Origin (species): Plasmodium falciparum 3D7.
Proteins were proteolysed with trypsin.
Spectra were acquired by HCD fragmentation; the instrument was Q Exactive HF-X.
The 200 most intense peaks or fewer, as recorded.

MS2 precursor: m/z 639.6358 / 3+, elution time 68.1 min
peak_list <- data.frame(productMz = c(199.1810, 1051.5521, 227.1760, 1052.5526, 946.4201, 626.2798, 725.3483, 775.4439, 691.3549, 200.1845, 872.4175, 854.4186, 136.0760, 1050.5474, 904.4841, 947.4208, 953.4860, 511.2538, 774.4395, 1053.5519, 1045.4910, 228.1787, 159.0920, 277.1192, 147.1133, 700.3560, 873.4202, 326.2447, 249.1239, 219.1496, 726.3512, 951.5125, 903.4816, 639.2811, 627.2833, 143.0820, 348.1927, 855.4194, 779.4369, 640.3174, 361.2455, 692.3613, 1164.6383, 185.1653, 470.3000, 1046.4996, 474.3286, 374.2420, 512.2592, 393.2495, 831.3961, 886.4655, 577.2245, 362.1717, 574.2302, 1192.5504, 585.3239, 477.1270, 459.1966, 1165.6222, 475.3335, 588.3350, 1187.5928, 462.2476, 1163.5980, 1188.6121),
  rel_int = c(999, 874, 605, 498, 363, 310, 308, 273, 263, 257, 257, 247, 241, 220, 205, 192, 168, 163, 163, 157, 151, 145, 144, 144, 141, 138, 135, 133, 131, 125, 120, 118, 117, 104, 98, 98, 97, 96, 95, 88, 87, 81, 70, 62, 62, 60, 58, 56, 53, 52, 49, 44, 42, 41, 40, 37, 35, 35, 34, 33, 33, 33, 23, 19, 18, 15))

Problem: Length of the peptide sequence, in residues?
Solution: It has 16 residues.

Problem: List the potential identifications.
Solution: KELVDDMDVFVDYNSK
Confidence in the match: 99%
Other possibilities: none

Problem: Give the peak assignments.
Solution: 946.4201: b8, 626.2798: y5, 725.3483: y6, 872.4175: y7, 854.4186: y7-H2O, 136.0760: imm Y, 947.4208: b8 M+1, 953.4860: y8-H2O, 511.2538: y4, 1045.4910: b9, 147.1133: y1, 700.3560: b6, 873.4202: y7 M+1, 726.3512: y6 M+1, 627.2833: y5 M+1, 348.1927: y3, 855.4194: y7-H2O M+1, 470.3000: b4, 1046.4996: b9 M+1, 512.2592: y4 M+1, 831.3961: b7, 362.1717: DVF internal, 1192.5504: b10, 585.3239: b5, 477.1270: DDMD internal
Further peaks fit a co-eluting peptide: IIFEANDILTK, charge 2, m/z 638.86; its peaks: 227.1760: b2, 361.2455: y3, 374.2420: b3, 474.3286: y4, 774.4395: y7, 903.4816: y8, 1050.5474: y9